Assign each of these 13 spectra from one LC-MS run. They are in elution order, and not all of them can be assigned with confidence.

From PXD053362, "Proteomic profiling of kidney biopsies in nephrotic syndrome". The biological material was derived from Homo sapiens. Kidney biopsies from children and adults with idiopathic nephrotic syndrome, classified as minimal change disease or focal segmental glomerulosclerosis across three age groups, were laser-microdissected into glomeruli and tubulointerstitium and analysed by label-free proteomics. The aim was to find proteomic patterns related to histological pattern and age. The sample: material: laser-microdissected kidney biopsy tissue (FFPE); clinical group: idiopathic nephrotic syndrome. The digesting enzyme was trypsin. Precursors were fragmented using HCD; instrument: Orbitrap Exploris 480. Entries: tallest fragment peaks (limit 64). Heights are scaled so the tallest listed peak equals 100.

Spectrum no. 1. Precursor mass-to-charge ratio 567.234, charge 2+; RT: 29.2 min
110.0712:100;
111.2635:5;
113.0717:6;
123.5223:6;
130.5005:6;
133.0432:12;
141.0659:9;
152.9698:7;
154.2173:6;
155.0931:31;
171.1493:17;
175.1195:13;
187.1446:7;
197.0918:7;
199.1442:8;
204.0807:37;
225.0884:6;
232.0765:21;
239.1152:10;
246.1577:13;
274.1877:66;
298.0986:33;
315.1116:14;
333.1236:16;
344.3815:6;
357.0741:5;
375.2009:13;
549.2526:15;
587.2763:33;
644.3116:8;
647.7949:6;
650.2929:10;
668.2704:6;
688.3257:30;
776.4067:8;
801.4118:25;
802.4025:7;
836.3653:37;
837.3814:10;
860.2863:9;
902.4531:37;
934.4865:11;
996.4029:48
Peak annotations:
110.0712 imm. H
274.1877 y2
996.4029 y7
836.3653 y6
298.0986 b2
549.2526 y4
175.1195 y1
133.0432 imm. C(cam)
650.2929 y5
860.2863 b6
Proposed sequence: HC[Carbamidomethyl]WTC[Carbamidomethyl]DVR
Assignment confidence: 0.99

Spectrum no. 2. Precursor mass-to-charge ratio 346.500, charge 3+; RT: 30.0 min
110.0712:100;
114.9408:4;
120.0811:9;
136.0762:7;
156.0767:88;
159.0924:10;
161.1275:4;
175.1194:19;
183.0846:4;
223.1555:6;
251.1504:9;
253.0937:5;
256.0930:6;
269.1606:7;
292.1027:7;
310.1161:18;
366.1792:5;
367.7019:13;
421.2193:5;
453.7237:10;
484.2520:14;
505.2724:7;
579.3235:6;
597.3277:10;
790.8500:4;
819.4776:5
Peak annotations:
110.0712 imm. H
156.0767 y1
310.1161 internal GDH
484.2520 y4
367.7019 y6 2+
453.7237 y8 2+
597.3277 y5
251.1504 y2-H2O
269.1606 y2
579.3235 y5-H2O
253.0937 internal DH
366.1792 y3-NH3
Proposed sequence: MGDHLTNLH
Assignment confidence: 0.99

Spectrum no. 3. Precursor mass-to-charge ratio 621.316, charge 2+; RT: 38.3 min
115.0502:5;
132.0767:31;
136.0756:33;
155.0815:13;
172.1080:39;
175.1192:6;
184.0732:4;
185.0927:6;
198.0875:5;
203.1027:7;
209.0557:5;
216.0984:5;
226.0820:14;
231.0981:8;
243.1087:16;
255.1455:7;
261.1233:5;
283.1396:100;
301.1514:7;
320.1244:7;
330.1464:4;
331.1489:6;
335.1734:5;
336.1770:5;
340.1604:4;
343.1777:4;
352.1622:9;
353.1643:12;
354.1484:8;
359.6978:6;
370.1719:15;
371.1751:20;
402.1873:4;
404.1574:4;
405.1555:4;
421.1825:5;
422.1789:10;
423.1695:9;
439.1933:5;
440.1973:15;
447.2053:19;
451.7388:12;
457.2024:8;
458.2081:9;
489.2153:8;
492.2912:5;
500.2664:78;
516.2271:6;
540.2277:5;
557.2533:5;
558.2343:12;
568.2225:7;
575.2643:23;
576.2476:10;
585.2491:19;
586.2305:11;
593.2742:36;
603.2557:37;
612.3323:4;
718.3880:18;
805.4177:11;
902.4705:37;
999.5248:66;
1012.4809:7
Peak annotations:
500.2664 y9 2+
999.5248 y9
902.4705 y8
718.3880 y6
243.1087 b2
226.0820 b2-NH3
451.7388 y8 2+
805.4177 y7
359.6978 y6 2+
175.1192 y1
492.2912 y4
340.1604 b3
Proposed sequence: NQPPSPEFVAR
Assignment confidence: 0.99

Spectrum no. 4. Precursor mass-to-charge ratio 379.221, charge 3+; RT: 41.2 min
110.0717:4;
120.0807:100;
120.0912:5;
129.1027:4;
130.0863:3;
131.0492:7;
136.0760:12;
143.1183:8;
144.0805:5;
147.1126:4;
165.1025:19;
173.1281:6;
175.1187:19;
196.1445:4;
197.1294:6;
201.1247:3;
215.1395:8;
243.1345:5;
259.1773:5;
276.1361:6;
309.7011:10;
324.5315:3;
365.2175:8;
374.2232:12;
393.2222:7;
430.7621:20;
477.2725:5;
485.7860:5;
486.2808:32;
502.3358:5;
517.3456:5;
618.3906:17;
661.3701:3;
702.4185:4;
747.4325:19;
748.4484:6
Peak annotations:
120.0807 imm. F
486.2808 y8-NH3 2+
430.7621 y7 2+
747.4325 y6
175.1187 y1
618.3906 y5
374.2232 y6 2+
309.7011 y5 2+
215.1395 internal LE-CO
365.2175 y6-H2O 2+
173.1281 internal SL-CO
276.1361 b2
259.1773 y4 2+
517.3456 y4
485.7860 y8-H2O 2+
243.1345 internal LE
201.1247 internal SL
Proposed sequence: FQLETSLK[Methyl]R
Assignment confidence: 0.85

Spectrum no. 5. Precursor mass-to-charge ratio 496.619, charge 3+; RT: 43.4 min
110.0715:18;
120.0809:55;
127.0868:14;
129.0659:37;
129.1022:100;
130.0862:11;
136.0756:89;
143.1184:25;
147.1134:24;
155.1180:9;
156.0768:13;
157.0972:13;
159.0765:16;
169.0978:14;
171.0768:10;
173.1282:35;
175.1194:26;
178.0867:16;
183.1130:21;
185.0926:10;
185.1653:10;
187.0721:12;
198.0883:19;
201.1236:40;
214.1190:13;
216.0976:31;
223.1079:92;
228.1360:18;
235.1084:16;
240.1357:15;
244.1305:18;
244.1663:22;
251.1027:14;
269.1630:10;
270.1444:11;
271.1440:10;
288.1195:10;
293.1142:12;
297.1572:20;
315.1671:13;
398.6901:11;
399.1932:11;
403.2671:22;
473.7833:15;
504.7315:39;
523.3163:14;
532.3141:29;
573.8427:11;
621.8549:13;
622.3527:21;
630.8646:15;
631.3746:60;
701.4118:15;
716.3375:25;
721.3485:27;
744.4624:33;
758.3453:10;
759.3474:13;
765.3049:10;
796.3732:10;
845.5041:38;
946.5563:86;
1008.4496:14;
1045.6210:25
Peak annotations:
129.1022 y1-H2O
946.5563 y8
631.3746 y5
845.5041 y7
129.0659 b2
744.4624 y6
532.3141 y4
1045.6210 y9
147.1134 y1
403.2671 y3
622.3527 y11-NH3 2+
297.1572 internal VNT-H2O
228.1360 b3
473.7833 y8 2+
630.8646 y11 2+
523.3163 y9 2+
315.1671 internal VNT
621.8549 y11-H2O 2+
573.8427 y10 2+
130.0862 y1-NH3
Proposed sequence: AGVNTVTTLVENK[Methyl]K
Assignment confidence: 0.85

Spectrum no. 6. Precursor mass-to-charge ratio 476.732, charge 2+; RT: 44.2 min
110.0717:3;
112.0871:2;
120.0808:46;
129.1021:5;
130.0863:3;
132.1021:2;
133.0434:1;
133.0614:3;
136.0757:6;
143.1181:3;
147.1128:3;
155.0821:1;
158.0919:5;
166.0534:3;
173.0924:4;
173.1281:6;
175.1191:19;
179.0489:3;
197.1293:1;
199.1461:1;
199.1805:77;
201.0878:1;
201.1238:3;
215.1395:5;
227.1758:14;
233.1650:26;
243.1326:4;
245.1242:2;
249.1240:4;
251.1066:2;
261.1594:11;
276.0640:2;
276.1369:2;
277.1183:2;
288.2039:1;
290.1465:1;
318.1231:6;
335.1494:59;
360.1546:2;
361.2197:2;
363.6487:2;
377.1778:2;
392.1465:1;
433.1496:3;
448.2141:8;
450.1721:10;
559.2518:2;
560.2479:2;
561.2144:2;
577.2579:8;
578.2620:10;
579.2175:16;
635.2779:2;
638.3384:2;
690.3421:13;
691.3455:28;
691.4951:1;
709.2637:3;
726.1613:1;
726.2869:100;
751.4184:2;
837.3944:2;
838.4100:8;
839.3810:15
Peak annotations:
726.2869 y5
199.1805 a2
335.1494 y2
120.0808 imm. F
233.1650 internal IF-CO
175.1191 y1
579.2175 y4
839.3810 y6
227.1758 b2
261.1594 internal IF
450.1721 y3
318.1231 y2-NH3
158.0919 y1-NH3
249.1240 internal FE-CO
709.2637 y5-NH3
433.1496 y3-NH3
277.1183 internal FE
363.6487 y5 2+
112.0871 imm. R-NH3
561.2144 y4-H2O
276.0640 internal DC[Carbamidomethyl]
133.0434 imm. C(cam)
392.1465 internal FED
Proposed sequence: LIFEDC[Carbamidomethyl]R
Assignment confidence: 0.99

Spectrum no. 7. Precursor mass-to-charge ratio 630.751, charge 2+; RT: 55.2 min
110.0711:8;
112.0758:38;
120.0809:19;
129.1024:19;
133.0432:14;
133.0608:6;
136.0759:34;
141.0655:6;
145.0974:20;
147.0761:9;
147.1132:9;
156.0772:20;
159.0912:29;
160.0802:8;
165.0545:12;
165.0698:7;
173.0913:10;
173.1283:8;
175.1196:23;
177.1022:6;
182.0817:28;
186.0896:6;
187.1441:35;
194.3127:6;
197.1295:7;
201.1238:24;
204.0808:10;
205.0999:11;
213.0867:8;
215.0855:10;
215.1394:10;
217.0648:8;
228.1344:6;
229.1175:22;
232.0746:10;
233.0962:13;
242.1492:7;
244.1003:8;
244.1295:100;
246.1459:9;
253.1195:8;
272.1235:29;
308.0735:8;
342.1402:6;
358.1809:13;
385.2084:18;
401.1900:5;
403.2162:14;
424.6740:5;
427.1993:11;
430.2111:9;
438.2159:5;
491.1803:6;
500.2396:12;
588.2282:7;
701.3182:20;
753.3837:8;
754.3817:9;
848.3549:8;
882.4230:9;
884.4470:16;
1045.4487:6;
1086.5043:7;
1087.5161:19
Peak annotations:
136.0759 imm. Y
182.0817 y1
701.3182 b6
133.0432 imm. C(cam)
233.0962 b2
205.0999 a2
215.0855 b2-H2O
253.1195 y2
848.3549 b7
491.1803 b4
Proposed sequence: MTEEPLM[Oxidation]C[Carbamidomethyl]AY
Assignment confidence: 0.95

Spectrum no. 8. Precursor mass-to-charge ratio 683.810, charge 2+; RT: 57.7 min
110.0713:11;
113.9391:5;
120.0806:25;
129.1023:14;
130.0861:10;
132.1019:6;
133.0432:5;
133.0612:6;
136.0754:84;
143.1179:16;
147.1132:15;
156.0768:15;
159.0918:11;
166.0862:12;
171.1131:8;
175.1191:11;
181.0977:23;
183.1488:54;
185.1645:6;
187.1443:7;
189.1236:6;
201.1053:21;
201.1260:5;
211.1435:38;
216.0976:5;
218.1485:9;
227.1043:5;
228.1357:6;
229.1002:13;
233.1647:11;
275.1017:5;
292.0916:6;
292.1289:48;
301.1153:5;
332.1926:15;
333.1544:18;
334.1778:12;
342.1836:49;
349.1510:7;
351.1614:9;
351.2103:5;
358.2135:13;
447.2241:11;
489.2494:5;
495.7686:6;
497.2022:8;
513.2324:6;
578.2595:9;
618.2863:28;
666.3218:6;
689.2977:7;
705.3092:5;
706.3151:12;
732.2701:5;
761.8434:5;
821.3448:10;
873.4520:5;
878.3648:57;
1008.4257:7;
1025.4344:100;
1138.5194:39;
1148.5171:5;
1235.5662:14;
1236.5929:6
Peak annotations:
1025.4344 y9
878.3648 y8
183.1488 internal PL-CO
342.1836 b3
1138.5194 y10
211.1435 internal PL
618.2863 y11 2+
120.0806 imm. F
201.1053 a2
147.1132 y1
332.1926 y3
1235.5662 y11
129.1023 y1-H2O
229.1002 b2
358.2135 internal PLF
706.3151 y6
447.2241 y4
821.3448 y7
130.0861 y1-NH3
218.1485 y2
578.2595 y5
689.2977 y6-NH3
201.1260 y2-NH3
489.2494 b4
301.1153 internal GDQ
Proposed sequence: MPLFGDQMDNAK
Assignment confidence: 0.99

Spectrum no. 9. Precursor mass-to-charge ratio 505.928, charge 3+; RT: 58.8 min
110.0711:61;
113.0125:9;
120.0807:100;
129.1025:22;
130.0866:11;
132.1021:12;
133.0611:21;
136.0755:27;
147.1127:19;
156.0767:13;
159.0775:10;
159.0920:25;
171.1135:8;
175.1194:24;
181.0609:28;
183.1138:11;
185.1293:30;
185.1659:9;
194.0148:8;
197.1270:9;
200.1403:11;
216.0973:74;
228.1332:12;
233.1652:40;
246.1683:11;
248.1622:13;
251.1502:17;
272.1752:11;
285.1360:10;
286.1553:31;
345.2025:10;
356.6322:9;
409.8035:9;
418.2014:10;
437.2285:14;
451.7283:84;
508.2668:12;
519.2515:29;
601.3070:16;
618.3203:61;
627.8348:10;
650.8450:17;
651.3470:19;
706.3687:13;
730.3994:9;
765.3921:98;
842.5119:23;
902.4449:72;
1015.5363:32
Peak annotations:
120.0807 imm. F
765.3921 y6
451.7283 y7 2+
216.0973 b2
902.4449 y7
110.0711 imm. H
618.3203 y5
1015.5363 y8
286.1553 y2-H2O
519.2515 y4
159.0920 imm. W
175.1194 y1
651.3470 y10 2+ iso1
650.8450 y10 2+
251.1502 internal IH
601.3070 y9 2+
437.2285 internal WIH
706.3687 y11-NH3 2+
508.2668 y8 2+
228.1332 internal QV
200.1403 internal QV-CO
418.2014 y3
285.1360 internal HF
Proposed sequence: SQVWIHFVTNER
Assignment confidence: 0.99

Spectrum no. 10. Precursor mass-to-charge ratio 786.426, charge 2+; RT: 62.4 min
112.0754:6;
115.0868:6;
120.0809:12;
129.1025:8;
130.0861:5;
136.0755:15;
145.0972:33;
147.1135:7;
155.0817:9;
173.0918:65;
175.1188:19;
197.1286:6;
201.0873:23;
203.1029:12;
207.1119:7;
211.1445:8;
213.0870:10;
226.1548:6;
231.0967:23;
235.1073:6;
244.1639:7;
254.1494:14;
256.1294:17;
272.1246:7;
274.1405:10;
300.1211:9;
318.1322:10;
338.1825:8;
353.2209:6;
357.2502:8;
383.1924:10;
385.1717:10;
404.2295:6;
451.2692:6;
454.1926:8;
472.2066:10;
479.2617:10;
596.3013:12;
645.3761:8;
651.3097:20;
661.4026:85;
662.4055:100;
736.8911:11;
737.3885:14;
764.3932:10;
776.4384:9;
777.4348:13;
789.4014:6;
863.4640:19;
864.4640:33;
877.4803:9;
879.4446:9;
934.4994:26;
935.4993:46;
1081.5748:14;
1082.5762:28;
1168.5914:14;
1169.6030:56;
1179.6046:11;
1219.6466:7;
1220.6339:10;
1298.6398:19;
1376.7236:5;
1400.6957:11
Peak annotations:
651.3097 y7
737.3885 y14 2+ iso1
120.0809 imm. F
596.3013 b5
736.8911 y14 2+
479.2617 y5
764.3932 y8
877.4803 y9
129.1025 y1-H2O
1219.6466 y12
147.1135 y1
353.2209 b3
404.2295 y4-H2O
197.1286 b2
130.0861 y1-NH3
Proposed sequence: VPK[Formyl]ENVLIGDGAGFK
Assignment confidence: 0.40

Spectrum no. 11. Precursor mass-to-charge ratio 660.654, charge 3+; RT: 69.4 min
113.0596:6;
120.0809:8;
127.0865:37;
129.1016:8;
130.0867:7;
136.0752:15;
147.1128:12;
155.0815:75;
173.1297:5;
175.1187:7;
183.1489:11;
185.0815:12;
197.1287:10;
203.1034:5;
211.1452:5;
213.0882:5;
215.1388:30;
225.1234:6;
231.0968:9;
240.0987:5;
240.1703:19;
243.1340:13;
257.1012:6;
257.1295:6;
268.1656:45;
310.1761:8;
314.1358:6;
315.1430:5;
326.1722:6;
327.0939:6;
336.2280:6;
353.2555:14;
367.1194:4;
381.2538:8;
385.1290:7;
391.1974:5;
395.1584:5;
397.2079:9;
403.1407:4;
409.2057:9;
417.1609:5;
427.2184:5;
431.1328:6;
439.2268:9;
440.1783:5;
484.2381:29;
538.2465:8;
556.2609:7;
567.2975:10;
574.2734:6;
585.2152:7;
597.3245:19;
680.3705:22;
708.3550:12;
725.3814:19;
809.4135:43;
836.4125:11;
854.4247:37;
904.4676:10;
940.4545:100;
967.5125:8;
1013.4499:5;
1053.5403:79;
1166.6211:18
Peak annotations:
854.4247 y7
215.1388 a2
484.2381 y4
725.3814 y6
597.3245 y5
136.0752 imm. Y
243.1340 b2
708.3550 y6-NH3
147.1128 y1
836.4125 y7-H2O
397.2079 y3
129.1016 y1-H2O
967.5125 y8
310.1761 y2
556.2609 b5-H2O
130.0867 y1-NH3
574.2734 b5
225.1234 b2-H2O
326.1722 b3-H2O
327.0939 internal DN[Ammonia-loss]N
1013.4499 b9
427.2184 b4-H2O
440.1783 internal IDN[Ammonia-loss]N
Proposed sequence: ELTTEIDN[Ammonia-loss]NIEQISSYK
Assignment confidence: 0.35
Other possibilities: ELTTEIDNN[Ammonia-loss]IEQISSYK (prob. 0.35)
Positional isomers that this scan does not fully resolve.

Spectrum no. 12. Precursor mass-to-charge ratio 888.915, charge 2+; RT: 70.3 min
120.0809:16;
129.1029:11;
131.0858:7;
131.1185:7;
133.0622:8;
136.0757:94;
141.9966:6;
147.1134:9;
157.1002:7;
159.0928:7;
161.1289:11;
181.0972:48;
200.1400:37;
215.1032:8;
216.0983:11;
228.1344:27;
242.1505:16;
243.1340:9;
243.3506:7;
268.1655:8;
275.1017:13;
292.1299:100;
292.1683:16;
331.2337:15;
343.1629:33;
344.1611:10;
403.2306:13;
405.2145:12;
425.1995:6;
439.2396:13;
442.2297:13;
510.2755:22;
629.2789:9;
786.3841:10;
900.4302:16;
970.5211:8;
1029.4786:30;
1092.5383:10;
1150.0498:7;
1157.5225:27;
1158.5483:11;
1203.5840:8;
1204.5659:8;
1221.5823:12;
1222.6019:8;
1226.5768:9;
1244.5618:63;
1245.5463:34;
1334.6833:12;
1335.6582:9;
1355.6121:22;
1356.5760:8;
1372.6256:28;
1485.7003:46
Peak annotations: -
Proposed sequence: no reliable match

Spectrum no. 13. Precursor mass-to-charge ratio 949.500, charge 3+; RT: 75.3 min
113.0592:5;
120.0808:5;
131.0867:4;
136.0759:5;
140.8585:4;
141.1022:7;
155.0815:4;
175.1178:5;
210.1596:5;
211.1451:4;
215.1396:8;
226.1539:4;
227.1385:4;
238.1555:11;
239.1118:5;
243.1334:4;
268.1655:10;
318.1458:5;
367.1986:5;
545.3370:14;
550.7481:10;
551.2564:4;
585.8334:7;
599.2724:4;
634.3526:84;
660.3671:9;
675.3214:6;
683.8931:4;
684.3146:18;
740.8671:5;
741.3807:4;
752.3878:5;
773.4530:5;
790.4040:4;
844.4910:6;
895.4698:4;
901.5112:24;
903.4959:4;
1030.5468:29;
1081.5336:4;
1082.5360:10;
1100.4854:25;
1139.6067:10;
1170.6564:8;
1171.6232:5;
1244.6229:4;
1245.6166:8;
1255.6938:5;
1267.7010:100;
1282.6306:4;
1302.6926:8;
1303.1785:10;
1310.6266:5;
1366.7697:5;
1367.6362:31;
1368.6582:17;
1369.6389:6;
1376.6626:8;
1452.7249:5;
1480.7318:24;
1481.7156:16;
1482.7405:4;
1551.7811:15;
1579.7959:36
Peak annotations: -
Proposed sequence: none found